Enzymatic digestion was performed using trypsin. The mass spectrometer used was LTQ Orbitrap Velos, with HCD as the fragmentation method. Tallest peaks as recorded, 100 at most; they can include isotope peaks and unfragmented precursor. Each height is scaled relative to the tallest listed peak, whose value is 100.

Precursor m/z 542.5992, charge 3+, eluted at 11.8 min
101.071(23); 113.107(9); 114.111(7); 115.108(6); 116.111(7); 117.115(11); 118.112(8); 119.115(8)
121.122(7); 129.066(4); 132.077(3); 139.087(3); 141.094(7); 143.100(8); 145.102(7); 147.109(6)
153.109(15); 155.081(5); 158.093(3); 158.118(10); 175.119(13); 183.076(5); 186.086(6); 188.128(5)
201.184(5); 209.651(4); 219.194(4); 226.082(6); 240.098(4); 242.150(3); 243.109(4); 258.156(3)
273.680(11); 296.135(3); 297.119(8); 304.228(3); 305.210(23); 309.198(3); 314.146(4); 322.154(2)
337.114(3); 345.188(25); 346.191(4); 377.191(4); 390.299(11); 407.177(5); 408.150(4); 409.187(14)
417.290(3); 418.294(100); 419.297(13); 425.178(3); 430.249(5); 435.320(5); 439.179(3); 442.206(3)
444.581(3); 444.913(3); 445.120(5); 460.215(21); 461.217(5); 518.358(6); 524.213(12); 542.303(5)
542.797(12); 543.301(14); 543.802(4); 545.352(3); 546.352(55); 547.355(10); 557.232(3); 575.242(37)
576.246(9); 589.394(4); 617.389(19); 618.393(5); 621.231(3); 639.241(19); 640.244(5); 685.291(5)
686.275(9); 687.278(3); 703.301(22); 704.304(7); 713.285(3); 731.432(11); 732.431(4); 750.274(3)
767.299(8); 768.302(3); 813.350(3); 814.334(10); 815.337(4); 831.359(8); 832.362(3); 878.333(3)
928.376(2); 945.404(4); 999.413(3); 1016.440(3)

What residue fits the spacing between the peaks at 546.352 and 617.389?
The gap is 71.037, which matches alanine (A), residue mass 71.037.

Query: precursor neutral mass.
The calculation (m/z − 1.00728) × 3 returns 1624.776 Da.

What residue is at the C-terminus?
Arginine (R)

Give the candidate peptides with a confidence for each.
{"[+304.2054]-IQANQQDDSM[+15.9949]R": "firm, 99%"}

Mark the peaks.
m/z 418.294: b1
m/z 546.352: b2
m/z 575.242: y5-CH4SO
m/z 345.188: y3-CH4SO
m/z 305.210: whole tag
m/z 101.071: imm(Q)
m/z 703.301: y6-CH4SO
m/z 460.215: y4-CH4SO
m/z 639.241: y5
m/z 617.389: b3
m/z 409.187: y3
m/z 419.297: b1 M+1
m/z 175.119: y1
m/z 524.213: y4
m/z 390.299: a1
m/z 731.432: b4
m/z 117.115: tag reporter
m/z 547.355: b2 M+1
m/z 576.246: y5-CH4SO M+1
m/z 113.107: tag reporter
m/z 767.299: y6
m/z 118.112: tag reporter
m/z 119.115: tag reporter
m/z 831.359: y7-CH4SO
m/z 121.122: tag reporter
m/z 114.111: tag reporter
m/z 704.304: y6-CH4SO M+1
m/z 116.111: tag reporter
m/z 115.108: tag reporter
m/z 186.086: internal AN
m/z 518.358: a2
m/z 640.244: y5 M+1
m/z 461.217: y4-CH4SO M+1
m/z 618.393: b3 M+1
m/z 945.404: y8-CH4SO
m/z 314.146: internal QAN
m/z 732.431: b4 M+1
m/z 243.109: internal NQ
m/z 346.191: y3-CH4SO M+1
m/z 589.394: a3
m/z 258.156: y2-CH4SO
m/z 750.274: y6-NH3
m/z 878.333: y7-NH3
m/z 439.179: y7-H2O++
m/z 1016.440: y9-CH4SO
m/z 158.093: y1-NH3
m/z 442.206: internal QANQ
m/z 768.302: y6 M+1
m/z 621.231: y5-H2O
m/z 832.362: y7-CH4SO M+1
m/z 322.154: y2

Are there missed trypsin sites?
No missed cleavages.

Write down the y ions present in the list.
y1, y2, y3, y4, y5 and y6.

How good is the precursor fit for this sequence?
By calculation the m/z is 542.6000, which means an error of -1.5 ppm.